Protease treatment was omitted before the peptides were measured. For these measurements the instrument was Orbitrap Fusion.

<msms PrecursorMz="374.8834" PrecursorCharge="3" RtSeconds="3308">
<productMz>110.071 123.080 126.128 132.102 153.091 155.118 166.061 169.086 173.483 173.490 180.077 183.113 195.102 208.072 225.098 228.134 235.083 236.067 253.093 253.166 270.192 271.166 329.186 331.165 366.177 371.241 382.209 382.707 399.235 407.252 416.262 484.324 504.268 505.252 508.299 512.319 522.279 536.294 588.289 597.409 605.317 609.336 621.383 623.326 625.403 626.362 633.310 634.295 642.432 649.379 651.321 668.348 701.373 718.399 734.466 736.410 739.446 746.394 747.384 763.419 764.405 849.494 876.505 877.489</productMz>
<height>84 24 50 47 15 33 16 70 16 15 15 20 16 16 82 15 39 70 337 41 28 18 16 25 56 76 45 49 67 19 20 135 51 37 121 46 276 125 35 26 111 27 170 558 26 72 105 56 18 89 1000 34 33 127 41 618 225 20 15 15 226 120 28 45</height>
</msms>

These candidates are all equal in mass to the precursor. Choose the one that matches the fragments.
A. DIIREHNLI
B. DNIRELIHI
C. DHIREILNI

Select C (DHIREILNI).

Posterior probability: 99%
Peaks accounted for:
y1 +I: 132.10
b2 +DH: 253.09
b3 +I: 366.18
b4 +R: 522.28
b5 +E: 651.32
b6 +I: 764.41
b6²⁺: 382.71
b7 +L: 877.49
y2-H2O: 228.13
y6-H2O: 739.45
b2-H2O: 235.08
b4-H2O: 504.27
b4-NH3: 505.25
b5-H2O: 633.31
b5-NH3: 634.30
b6-H2O: 746.39
b6-NH3: 747.38
a2: 225.10
a5: 623.33
a6: 736.41
a7: 849.49
IR internal: 270.19
IRE internal: 399.24
HIR internal: 407.25
IREI internal: 512.32
HIRE internal: 536.29
immonium H: 110.07